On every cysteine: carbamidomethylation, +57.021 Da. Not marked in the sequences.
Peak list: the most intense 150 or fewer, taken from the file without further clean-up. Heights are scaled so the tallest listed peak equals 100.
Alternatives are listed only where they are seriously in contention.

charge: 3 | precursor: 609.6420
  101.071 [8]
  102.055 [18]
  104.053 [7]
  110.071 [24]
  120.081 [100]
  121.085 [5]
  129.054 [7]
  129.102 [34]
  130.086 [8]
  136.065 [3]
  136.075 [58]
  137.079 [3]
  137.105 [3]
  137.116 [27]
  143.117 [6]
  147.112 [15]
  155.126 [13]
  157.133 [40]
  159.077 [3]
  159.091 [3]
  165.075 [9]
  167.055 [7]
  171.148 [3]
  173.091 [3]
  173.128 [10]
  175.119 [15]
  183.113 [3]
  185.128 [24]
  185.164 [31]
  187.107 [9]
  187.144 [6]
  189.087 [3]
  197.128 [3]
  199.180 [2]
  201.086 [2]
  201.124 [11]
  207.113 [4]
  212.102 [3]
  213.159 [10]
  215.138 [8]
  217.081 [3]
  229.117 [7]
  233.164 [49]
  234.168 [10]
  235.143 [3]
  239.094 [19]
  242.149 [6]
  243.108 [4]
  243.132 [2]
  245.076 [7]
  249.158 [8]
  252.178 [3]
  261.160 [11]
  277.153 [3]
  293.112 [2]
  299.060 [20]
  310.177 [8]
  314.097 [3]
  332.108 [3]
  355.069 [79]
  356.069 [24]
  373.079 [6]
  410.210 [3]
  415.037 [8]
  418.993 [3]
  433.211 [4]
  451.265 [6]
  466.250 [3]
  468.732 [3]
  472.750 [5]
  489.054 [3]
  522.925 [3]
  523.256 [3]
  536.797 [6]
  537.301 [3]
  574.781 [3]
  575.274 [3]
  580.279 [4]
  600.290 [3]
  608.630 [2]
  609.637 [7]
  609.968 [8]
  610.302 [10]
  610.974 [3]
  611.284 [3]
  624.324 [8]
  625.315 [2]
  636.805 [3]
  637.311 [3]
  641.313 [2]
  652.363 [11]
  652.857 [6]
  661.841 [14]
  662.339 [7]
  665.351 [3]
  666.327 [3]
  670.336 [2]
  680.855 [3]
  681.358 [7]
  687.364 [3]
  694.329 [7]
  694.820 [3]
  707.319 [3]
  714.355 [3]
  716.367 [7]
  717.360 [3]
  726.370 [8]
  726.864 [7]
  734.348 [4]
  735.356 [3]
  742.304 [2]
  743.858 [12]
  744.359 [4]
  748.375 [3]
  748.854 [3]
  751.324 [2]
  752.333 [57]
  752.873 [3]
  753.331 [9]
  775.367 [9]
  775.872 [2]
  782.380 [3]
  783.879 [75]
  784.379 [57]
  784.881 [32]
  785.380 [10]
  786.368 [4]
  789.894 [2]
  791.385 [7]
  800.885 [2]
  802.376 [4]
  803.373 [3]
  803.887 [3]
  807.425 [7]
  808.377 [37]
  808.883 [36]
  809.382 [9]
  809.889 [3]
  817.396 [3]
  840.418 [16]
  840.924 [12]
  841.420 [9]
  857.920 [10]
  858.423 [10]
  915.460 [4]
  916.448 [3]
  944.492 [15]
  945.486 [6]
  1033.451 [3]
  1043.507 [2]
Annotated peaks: y1 +R at 175.119 | y3 +YI at 451.265 | y6 +EQV at 807.425 | y7 +H at 944.492 | y7(2+) at 472.750 | y8(2+) +K at 536.797 | y10(2+) +SY at 661.841 | y11(2+) +E at 726.370 | y12(2+) +N[+0.9840] at 783.879 | y12(3+) at 522.925 | y13(2+) +L at 840.418 | b2 +FL at 261.160 | y11-H2O(2+) at 717.360 | y12-NH3(2+) at 775.367 | b7-H2O(2+) at 433.211 | a2 at 233.164 | precursor(3+) at 609.637 | internal N[+0.9840]ES-H2O at 314.097 | internal N[+0.9840]ES at 332.108 | Imm-Q at 101.071 | Imm-E at 102.055 | Imm-H at 110.071 | Imm-F at 120.081 | Imm-Y at 136.075 | Imm-F iso1 at 121.085 | Imm-Y iso1 at 137.079 | a2 iso1 at 234.168 | y12(3+) iso1 at 523.256 | y8(2+) iso1 at 537.301 | precursor(3+) iso1 at 609.968 | precursor(3+) iso2 at 610.302 | y10(2+) iso1 at 662.339 | y12-NH3(2+) iso1 at 775.872 | y12(2+) iso1 at 784.379 | y12(2+) iso2 at 784.881 | y12(2+) iso3 at 785.380 | y13(2+) iso1 at 840.924 | y13(2+) iso2 at 841.420
Peptide candidates:
  FLN[+0.9840]ESYKHEQVYIR (confident)
Modifications: deamidation on N3; Formula: C84H123N21O25; Explained intensity: 41%; Source protein: Prostatic acid phosphatase (ACP3, P15309); Precursor neutral mass: 1825.904 Da

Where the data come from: The sample was sourced from Homo sapiens. The sample: material: prostate tissue (FFPE radical prostatectomy); extract: whole cell protein extract, SAX fractionated; method: Super-SILAC spike-in reference, Q Exactive. Digested with trypsin. Fragmentation was done with HCD.